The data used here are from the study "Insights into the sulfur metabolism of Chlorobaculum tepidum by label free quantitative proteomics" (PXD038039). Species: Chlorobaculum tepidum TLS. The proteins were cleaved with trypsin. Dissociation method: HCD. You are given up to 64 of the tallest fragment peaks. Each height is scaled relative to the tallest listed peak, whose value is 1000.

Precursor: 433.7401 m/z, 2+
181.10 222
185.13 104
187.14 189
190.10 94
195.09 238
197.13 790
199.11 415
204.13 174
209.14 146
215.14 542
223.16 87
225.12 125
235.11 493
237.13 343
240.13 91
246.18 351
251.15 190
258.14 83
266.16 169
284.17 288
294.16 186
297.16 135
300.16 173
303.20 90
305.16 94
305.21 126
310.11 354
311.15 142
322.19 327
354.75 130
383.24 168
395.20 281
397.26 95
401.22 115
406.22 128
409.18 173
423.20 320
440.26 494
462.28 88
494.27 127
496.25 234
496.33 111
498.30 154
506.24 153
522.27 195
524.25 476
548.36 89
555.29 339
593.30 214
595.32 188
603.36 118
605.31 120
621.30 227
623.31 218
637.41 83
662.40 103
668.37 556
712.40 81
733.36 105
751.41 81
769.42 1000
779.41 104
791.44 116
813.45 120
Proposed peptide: PTLDGHVK - 0.99
PTMs: none | Molecular formula: C38H63N11O12 | Precursor mass error: -0.1 ppm | From protein: Chaperone protein DnaJ (dnaJ, Q8KCD8) | Species: Chlorobaculum tepidum | Residues whose order the peaks leave open: V7-K8
Peaks accounted for:
181.10 → b2-H2O
199.11 → b2
246.18 → y2
294.16 → GHV internal
310.11 → DGH internal
311.15 → b6(2+)
383.24 → y3
409.18 → DGHV internal
423.20 → LDGH internal
440.26 → y4
555.29 → y5
593.30 → a6
621.30 → b6
668.37 → y6
751.41 → y7-H2O
769.42 → y7